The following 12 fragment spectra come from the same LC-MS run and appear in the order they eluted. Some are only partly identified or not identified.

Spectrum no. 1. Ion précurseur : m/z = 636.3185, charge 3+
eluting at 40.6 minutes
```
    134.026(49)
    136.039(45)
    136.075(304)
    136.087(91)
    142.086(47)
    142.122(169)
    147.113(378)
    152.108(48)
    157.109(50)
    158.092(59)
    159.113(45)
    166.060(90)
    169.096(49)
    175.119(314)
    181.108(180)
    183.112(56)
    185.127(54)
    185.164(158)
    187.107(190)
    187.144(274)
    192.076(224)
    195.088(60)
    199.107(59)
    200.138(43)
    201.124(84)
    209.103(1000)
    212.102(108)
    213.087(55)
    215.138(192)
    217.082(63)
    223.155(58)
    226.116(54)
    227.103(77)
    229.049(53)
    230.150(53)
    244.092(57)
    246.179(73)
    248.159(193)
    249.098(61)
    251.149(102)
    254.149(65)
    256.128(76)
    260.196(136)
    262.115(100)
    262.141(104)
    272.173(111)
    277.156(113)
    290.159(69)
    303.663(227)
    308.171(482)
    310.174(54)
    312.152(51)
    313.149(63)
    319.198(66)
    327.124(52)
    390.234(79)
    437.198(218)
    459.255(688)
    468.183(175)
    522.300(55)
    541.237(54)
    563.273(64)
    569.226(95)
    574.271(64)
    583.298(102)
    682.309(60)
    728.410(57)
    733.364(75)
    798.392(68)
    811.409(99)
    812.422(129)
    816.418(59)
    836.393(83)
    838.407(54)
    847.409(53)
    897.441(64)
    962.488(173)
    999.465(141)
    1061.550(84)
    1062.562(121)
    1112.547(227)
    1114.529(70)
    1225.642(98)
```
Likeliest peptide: ITDSAGHILYSK[Carboxymethyl]EDATK
Est. probability: 70%
Precursor neutral mass: 1905.934 Da
Assignments:
209.103 y4-NH3++
308.171 int(GHI)
147.113 y1
136.075 imm Y
187.144 a2
1112.547 y9
248.159 y2
215.138 b2
999.465 y8
1225.642 y10
836.393 y7
319.198 y3
897.441 y16++
563.273 y5
682.309 b7
838.407 y15-NH3++
230.150 y2-H2O
312.152 b3-H2O

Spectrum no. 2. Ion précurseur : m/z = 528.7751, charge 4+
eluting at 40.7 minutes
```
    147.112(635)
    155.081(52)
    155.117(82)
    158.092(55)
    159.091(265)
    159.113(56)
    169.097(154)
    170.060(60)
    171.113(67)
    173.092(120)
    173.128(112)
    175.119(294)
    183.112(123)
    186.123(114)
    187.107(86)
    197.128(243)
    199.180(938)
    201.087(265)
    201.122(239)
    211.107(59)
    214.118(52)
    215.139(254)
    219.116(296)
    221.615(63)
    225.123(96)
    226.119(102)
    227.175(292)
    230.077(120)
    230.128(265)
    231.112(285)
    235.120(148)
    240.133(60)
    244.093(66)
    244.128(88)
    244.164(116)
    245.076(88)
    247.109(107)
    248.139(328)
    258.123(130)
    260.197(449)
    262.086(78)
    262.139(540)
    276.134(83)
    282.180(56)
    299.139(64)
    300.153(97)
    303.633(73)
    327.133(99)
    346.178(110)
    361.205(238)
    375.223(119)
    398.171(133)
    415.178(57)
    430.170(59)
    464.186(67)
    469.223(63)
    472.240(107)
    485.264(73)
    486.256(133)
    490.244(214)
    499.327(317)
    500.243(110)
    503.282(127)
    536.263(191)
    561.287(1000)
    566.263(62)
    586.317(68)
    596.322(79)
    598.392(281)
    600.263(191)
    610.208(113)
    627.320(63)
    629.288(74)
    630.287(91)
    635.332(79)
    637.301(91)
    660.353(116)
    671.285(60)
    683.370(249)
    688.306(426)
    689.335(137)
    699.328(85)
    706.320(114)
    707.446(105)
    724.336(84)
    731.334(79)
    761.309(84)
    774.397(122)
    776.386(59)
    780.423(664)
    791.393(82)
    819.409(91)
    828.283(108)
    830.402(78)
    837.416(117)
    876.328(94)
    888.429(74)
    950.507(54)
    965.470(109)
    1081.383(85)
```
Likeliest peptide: IIGAK[Carbamidomethyl]DHASIQM[Oxidation]NVAEVDK
Est. probability: 55%
Other possibilities: IIGAKDH[Carbamidomethyl]ASIQM[Oxidation]NVAEVDK (confidence 10%); [Carbamidomethyl]-IIGAKDHASIQM[Oxidation]NVAEVDK (confidence 5%)
Positional isomers that this scan does not fully resolve.
Precursor neutral mass: 2111.071 Da
Assignments (first sequence):
561.287 y5
199.180 a2
147.112 y1
262.139 y2
227.175 b2
361.205 y3
490.244 y4
774.397 y7
660.353 y6
472.240 y4-H2O
300.153 int(VAE)
244.128 y2-H2O
596.322 b11++
415.178 int(AEVD)
950.507 b9

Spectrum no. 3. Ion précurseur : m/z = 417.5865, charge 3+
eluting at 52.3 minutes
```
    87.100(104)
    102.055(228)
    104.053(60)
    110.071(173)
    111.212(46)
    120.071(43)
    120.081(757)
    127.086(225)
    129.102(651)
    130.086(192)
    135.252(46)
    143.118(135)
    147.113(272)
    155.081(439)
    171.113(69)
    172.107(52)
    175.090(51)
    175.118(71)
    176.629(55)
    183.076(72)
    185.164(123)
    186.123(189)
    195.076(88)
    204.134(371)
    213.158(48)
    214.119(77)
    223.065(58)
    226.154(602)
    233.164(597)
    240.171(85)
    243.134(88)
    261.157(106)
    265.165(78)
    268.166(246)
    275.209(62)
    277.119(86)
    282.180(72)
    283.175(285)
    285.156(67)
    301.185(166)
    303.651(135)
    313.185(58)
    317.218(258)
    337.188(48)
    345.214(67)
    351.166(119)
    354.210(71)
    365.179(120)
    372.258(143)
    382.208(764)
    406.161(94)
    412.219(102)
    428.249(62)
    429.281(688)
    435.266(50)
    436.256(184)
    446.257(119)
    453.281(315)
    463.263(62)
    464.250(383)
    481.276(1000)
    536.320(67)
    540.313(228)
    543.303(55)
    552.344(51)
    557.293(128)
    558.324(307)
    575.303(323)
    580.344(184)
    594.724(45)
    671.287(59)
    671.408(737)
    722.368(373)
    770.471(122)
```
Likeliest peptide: PGLNVVLEGPKK
Est. probability: 99%
Modifications: none
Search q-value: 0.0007
From protein: Probable rRNA-processing protein EBP2 (EBNA1BP2, Q99848)
Protein positions: 34-45
Precursor neutral mass: 1249.738 Da
Stretches of unproven order: P1-G2
Assignments:
481.276 b5
382.208 b4
671.408 y6
429.281 y4
129.102 y1-H2O
226.154 int(PK)
155.081 b2
464.250 b5-NH3
453.281 a5
558.324 y5
283.175 int(GPK)
147.113 y1
268.166 b3
102.055 imm E
540.313 y5-H2O
127.086 a2
130.086 y1-NH3
186.123 int(NV-CO)
580.344 b6
372.258 y3
143.118 int(GL-CO)
185.164 int(VL-CO)
770.471 y7
365.179 b4-NH3
412.219 int(EGPK)
243.134 int(LE)
240.171 a3
214.119 int(NV)
354.210 a4
171.113 int(GL)
285.156 int(GLN)
275.209 y2
463.263 b5-H2O
313.185 int(NVV)
213.158 int(VL)

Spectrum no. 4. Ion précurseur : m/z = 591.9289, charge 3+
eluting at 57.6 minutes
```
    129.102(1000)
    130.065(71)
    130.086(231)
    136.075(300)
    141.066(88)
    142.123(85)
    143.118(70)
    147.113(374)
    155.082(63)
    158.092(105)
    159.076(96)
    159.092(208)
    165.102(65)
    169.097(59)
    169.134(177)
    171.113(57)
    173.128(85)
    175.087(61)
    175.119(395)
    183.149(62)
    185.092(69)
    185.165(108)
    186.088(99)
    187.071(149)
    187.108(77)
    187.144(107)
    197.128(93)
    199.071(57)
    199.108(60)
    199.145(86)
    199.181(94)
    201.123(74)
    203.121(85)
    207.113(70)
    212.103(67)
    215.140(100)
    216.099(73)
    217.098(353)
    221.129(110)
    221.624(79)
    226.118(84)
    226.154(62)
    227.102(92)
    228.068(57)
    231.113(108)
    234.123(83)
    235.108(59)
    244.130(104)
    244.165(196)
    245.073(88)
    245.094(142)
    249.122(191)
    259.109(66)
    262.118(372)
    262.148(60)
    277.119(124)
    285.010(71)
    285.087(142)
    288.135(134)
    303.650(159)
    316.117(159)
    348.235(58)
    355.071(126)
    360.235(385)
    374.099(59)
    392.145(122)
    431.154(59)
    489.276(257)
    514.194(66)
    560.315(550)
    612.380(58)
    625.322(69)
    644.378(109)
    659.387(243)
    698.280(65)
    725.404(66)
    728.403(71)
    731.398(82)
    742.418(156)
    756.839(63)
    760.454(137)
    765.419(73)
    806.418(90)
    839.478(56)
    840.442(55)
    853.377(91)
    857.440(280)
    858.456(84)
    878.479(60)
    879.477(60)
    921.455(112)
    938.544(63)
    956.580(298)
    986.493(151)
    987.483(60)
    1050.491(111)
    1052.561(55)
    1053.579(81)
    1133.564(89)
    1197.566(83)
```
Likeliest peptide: FNADEFEDM[Oxidation]VAEK[Carbamidomethyl]R
Est. probability: 75%
Precursor neutral mass: 1772.765 Da
Assignments:
560.315 y4
175.119 y1
360.235 y2
262.118 b2
489.276 y3
659.387 y5
316.117 int(ADE)
742.418 y6-CH4SO
986.493 y8-CH4SO
245.094 b2-NH3
392.145 int(DEF)
921.455 y7
1050.491 y8
158.092 y1-NH3
806.418 y6
1133.564 y9-CH4SO
234.123 a2
1197.566 y9
756.839 y12++
431.154 b4-NH3

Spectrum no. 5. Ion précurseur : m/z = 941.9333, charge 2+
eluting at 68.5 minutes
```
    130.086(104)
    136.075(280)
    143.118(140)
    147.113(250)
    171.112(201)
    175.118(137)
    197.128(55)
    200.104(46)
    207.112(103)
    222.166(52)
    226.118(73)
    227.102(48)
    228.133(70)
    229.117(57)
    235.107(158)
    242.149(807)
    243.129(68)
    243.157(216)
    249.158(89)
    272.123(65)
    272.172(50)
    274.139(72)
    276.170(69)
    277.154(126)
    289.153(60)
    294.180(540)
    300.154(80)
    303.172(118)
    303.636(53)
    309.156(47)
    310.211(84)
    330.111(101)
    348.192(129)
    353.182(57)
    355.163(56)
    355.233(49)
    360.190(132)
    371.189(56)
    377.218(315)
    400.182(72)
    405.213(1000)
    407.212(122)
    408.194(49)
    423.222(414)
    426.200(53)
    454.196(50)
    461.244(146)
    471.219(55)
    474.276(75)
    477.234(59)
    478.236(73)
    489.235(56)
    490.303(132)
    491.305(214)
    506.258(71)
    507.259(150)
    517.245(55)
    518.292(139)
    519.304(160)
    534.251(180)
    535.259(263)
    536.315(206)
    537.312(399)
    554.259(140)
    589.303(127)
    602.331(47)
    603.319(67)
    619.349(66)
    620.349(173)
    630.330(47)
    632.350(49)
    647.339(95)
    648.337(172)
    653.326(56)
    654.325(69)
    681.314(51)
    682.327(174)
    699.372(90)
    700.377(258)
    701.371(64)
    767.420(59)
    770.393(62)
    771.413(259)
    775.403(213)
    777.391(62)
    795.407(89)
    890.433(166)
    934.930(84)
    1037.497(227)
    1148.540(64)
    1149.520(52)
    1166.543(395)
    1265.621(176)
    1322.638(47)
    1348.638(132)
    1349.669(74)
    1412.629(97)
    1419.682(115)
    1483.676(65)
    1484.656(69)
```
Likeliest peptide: N[Deamidated]GVQAM[Oxidation]VEFDSVQSAQR
Est. probability: 95%
Modifications: deamidation on N1 and oxidation on M6
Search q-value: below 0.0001
From protein: Heterogeneous nuclear ribonucleoprotein L (HNRNPL, P14866)
Protein positions: 230-246
Precursor neutral mass: 1881.852 Da
Stretches of unproven order: N1-V3, S11-V12, S14-A15
Assignments:
1166.543 y10
1037.497 y9
775.403 y7
1265.621 y11
890.433 y8
461.244 y4
554.259 b6-CH4SO
175.118 y1
1348.638 y12-CH4SO
589.303 y5
303.172 y2
1419.682 y13-CH4SO
1412.629 y12
400.182 b4
272.123 b3
1483.676 y13
1148.540 y10-H2O
653.326 b7-CH4SO
471.219 b5
1149.520 y10-NH3
454.196 b5-NH3

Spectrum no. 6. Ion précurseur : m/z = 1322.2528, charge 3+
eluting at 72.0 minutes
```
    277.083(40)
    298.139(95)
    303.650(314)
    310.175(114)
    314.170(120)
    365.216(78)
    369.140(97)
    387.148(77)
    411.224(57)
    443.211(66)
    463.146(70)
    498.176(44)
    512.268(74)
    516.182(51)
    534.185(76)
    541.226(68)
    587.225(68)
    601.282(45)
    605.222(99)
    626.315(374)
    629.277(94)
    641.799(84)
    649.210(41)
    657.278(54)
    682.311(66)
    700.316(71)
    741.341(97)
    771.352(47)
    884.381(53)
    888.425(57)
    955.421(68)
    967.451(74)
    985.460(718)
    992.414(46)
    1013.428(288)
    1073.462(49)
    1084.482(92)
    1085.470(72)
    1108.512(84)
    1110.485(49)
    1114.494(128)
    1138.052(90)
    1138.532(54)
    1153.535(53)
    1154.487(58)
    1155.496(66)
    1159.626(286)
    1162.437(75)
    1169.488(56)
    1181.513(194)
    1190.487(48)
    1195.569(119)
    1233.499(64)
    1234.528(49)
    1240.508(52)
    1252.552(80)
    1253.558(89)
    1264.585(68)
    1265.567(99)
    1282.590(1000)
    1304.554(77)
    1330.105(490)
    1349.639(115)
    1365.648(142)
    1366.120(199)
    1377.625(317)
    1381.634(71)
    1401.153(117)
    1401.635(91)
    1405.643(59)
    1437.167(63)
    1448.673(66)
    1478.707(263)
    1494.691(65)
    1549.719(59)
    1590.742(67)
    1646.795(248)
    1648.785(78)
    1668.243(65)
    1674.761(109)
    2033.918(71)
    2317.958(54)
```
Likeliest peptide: LEAEGEAM[Oxidation]EDAAAPGDDRGGTQEPAPVPAEPFDNTTYK with an M+2 precursor
Est. probability: 98%
Modifications: oxidation on M8
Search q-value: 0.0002
From protein: Isoform 2 of NADH dehydrogenase [ubiquinone] flavoprotein 3, mitochondrial (NDUFV3, P56181-2)
Protein positions: 400-437
Precursor neutral mass: 3963.737 Da (M+2 peak)
Stretches of unproven order: L1-A3, G5-E6, M8-A11, P14-D16, R18-E23, P24-A25, P26-V27, P28-A29, Y37-K38
Assignments:
1282.590 y11
985.460 y8
1330.105 y25++
626.315 y5
1478.707 y13
1646.795 y15
1365.648 y26++
1114.494 y9
314.170 b3
1195.569 y22++
1401.153 y27++
310.175 y2
1265.567 y11-NH3
741.341 y6
298.139 int(EPA)
629.277 b6
1138.052 y21++
641.799 y11++
365.216 int(PAPV)
387.148 int(EAEG)
1304.554 b13
1162.437 b11
967.451 y8-H2O
512.268 y4
1085.470 b22-H2O++
700.316 b7
463.146 int(AM[Oxidation]ED)
1264.585 y11-H2O
443.211 b4
682.311 b7-H2O
1233.499 b12
1549.719 y30-H2O++
888.425 y7
411.224 y3
1169.488 b12-CH4SO
1234.528 b25-NH3++
601.282 a6
277.083 int(M[Oxidation]E)

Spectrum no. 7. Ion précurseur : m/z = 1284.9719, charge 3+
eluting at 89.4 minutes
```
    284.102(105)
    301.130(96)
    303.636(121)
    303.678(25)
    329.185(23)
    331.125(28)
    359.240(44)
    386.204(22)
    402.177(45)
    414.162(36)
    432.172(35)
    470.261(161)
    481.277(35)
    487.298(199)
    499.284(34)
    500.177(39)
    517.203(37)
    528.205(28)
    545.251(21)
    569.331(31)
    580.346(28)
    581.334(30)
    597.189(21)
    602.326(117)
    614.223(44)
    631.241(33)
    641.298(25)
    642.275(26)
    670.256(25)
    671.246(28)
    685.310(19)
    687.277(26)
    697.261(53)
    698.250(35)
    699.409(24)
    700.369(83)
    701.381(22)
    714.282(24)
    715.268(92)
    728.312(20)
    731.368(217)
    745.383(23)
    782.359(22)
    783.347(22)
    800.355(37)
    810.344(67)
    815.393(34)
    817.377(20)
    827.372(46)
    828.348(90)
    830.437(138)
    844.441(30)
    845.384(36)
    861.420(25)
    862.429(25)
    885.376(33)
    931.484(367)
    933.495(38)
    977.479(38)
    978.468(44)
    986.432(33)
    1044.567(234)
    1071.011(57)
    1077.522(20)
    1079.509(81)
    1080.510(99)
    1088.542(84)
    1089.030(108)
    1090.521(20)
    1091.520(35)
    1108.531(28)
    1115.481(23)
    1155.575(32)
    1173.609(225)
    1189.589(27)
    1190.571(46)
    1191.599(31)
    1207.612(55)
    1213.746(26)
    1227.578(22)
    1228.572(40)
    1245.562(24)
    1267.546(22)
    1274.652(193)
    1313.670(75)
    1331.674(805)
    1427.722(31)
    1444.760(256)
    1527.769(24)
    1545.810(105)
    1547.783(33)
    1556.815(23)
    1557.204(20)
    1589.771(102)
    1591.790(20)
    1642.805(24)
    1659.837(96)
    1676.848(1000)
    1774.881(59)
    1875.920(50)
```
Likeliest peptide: YRWTEYGLTFTEKWNTDNTLGTEITVEDQLAR with an M+2 precursor
Est. probability: 80%
Other possibilities: YRWTEYGLTFTEKWN[Deamidated]TDNTLGTEITVEDQLAR with an M+1 precursor (confidence 10%)
The extra dalton could be deamidation or an isotope peak.
From protein: Non-selective voltage-gated ion channel VDAC1 (VDAC1, P21796)
Protein positions: 62-93
Precursor neutral mass: 3851.894 Da (M+2 peak)
Assignments (first sequence):
1331.674 y12
931.484 y8
1444.760 y13
1044.567 y9
1173.609 y10
731.368 y6
487.298 y4
1274.652 y11
830.437 y7
602.326 y5
1545.810 y14
301.130 int(WN)
1659.837 y15
1313.670 y12-H2O
1774.881 y16
1875.920 y17
402.177 int(WNT)
359.240 y3
517.203 int(WNTD)
432.172 int(TDNT)
1427.722 y13-NH3
331.125 int(NTD)
386.204 int(NTLG)

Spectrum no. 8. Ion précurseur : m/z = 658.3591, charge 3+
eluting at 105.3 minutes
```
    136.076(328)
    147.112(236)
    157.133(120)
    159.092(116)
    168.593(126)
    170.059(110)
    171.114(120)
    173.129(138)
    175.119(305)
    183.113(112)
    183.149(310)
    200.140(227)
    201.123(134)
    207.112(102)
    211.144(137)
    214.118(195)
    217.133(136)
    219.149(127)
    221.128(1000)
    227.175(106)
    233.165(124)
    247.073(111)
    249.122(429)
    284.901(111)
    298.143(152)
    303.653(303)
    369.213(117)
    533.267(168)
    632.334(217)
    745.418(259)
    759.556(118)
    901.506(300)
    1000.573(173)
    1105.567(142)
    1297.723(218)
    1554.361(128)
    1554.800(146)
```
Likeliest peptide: TFVNITPAEVGVLVGK[Carboxymethyl]DR
Est. probability: 40%
Precursor neutral mass: 1972.055 Da
Assignments:
221.128 a2
249.122 b2
175.119 y1
901.506 y8
745.418 y6
1297.723 y12
632.334 y5
214.118 int(VN)
1000.573 y9
533.267 y4

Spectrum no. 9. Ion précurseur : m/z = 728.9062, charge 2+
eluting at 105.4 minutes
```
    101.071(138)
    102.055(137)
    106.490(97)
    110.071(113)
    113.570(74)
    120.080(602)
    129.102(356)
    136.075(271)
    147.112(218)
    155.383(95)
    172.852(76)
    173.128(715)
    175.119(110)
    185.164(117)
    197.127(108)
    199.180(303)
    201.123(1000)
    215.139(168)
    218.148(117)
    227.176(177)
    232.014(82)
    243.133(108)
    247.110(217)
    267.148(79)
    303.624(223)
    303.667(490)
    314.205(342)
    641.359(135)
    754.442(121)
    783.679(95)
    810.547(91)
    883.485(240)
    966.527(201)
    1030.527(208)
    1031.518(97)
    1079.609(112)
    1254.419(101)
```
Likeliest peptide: TVLIM[Oxidation]ELIN[Ammonia-loss]NVAK
Est. probability: 35%
Other possibilities: TVLIM[Oxidation]ELINN[Ammonia-loss]VAK (confidence 35%)
Positional isomers that this scan does not fully resolve.
Precursor neutral mass: 1455.798 Da
Assignments (first sequence):
201.123 b2
173.128 a2
129.102 y1-H2O
314.205 b3
883.485 y8
147.112 y1
1030.527 y9
966.527 y9-CH4SO
102.055 imm E
641.359 y6
754.442 y7
218.148 y2
1079.609 y10-CH4SO

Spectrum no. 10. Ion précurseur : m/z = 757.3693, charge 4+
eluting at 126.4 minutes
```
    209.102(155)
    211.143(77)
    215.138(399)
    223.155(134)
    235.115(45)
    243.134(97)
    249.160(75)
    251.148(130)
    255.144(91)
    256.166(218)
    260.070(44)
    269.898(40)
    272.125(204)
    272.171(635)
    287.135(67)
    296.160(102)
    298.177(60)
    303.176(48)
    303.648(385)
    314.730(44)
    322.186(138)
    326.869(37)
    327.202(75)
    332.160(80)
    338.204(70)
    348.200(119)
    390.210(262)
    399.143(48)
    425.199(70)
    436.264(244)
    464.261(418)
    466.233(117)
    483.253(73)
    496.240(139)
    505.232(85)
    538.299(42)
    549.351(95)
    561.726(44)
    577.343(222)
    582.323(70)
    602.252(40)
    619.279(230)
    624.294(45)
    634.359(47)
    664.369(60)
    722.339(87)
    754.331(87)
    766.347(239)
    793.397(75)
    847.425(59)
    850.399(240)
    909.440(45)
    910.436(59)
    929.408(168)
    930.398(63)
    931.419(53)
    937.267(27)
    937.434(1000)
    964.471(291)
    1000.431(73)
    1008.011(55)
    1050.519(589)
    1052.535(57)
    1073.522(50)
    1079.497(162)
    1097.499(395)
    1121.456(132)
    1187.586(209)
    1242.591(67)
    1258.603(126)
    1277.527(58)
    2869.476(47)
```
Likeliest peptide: ETAETYLGHTVKDAVITVPAYFNDSQR with an M+1 precursor
Est. probability: 90%
Modifications: none
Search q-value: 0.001
From protein: Heat shock protein 70 (CELE_F44E5.4, G5ECU5)
Protein positions: 129-155
Precursor neutral mass: 3025.448 Da (M+1 peak)
Stretches of unproven order: E1-V18, P19-A20, Q26-R27
Assignments:
1097.499 y9
390.210 y3
766.347 y6
619.279 y5
929.408 y7
1079.497 y9-H2O
505.232 y4
303.176 y2
602.252 y5-NH3

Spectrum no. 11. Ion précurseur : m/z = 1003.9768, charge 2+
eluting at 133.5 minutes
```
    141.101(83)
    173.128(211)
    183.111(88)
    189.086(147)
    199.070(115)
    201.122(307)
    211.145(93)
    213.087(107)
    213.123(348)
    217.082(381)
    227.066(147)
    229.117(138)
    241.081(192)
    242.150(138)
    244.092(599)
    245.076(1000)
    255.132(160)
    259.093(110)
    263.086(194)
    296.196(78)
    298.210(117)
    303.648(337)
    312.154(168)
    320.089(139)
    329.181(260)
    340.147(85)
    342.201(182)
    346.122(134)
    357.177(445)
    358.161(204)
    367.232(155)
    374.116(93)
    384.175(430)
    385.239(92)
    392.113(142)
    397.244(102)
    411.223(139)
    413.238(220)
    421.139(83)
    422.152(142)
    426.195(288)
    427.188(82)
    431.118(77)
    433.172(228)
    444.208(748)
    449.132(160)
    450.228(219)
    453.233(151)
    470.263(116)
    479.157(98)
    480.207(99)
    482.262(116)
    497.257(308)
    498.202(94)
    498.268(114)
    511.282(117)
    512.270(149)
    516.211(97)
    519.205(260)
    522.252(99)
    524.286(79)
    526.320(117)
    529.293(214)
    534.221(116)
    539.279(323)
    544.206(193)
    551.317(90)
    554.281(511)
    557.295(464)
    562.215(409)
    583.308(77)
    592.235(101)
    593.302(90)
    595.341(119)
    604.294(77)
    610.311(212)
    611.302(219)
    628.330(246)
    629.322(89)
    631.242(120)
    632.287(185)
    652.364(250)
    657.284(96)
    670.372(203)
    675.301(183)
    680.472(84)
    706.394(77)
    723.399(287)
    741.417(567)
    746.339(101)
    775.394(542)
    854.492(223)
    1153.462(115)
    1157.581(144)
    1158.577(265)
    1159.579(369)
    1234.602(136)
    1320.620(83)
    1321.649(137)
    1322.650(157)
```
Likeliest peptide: SLQDIIAILGM[Oxidation]DELSEED
Est. probability: 99%
Modifications: oxidation on M11
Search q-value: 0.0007
Precursor neutral mass: 2005.939 Da
Specificity: one end was not made by the enzyme
Stretches of unproven order: S1-L2, L9-E13, S15-E16, E17-D18
Assignments:
245.076 y2-H2O
444.208 b4
741.417 b7
557.295 b5
357.177 int(LQD)
539.279 b5-H2O
201.122 b2
426.195 b4-H2O
723.399 b7-H2O
329.181 b3
652.364 b6-H2O
433.172 int(LGM[Oxidation]D)
854.492 b8
413.238 int(DIIA)
529.293 a5
173.128 a2
358.161 int(DEL)
670.372 b6
263.086 y2
342.201 int(DII)
312.154 b3-NH3
449.132 int(GM[Oxidation]DE)
392.113 int(M[Oxidation]DE)
320.089 int(GM[Oxidation]D)
346.122 int(SEE)
298.210 int(IIA)
1153.462 y10
592.235 y5
479.157 y4
374.116 y3-H2O
183.111 b2-H2O
340.147 int(DEL-H2O)
427.188 b4-NH3

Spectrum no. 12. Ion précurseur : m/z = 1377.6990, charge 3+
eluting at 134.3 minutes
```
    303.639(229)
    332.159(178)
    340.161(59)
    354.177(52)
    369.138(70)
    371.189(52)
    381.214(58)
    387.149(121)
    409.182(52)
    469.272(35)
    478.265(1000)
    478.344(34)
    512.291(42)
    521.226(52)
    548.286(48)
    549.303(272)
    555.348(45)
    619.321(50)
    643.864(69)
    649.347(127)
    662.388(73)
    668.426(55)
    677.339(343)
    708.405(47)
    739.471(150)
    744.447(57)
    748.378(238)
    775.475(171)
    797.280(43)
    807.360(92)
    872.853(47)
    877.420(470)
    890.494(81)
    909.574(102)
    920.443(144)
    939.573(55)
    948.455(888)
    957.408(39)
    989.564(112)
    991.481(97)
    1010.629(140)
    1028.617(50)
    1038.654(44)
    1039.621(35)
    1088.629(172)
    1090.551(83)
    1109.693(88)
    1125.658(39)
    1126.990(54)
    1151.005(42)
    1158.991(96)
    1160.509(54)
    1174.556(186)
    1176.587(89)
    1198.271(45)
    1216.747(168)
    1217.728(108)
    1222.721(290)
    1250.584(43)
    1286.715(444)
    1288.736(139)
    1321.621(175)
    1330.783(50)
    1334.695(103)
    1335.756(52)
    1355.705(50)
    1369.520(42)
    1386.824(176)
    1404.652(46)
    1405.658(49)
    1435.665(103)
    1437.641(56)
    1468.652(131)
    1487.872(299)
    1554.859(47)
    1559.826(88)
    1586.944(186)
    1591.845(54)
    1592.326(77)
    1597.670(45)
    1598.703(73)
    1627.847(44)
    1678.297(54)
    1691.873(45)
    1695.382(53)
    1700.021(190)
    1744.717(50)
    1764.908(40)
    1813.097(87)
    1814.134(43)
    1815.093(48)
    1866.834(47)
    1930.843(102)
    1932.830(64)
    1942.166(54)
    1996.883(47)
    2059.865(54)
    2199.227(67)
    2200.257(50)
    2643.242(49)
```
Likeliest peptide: Q[Deamidated]FAPIHAEAPEFMEM[Oxidation]SVEQEILVTGIKVVDLLAPYAK
Est. probability: 60%
Other possibilities: QFAPIHAEAPEFM[Oxidation]EMSVEQEILVTGIKVVDLLAPYAK with an M+1 precursor (confidence 15%); QFAPIHAEAPEFMEM[Oxidation]SVEQEILVTGIKVVDLLAPYAK with an M+1 precursor (confidence 5%)
From protein: ATP synthase F(1) complex subunit beta, mitochondrial (ATP5F1B, P06576)
Protein positions: 162-198
Precursor neutral mass: 4130.075 Da
Assignments (first sequence):
478.265 y4
948.455 b9-H2O
877.420 b8-H2O
677.339 b6-H2O
1487.872 y14
549.303 y5
748.378 b7-H2O
1700.021 y16
1174.556 b11-H2O
1586.944 y15
332.159 int(APY)
1386.824 y13
1321.621 b12-H2O
1088.629 y10
775.475 y7
1216.747 y11
387.149 int(EQE)
989.564 y9
1334.695 y36+++
1813.097 y17
890.494 y8
662.388 y6
369.138 int(EQE-H2O)
2199.227 y20
1932.830 b17
381.214 y3
744.447 y14++
1942.166 y18
371.189 int(QEI)
409.182 int(HAEA)
619.321 int(PIHAEA)
1151.005 b20-H2O++

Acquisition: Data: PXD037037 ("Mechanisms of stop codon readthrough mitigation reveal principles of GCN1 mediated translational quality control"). The study covers Caenorhabditis elegans and Homo sapiens. Protein digestion was performed with trypsin. These are HCD spectra acquired on Q Exactive HF.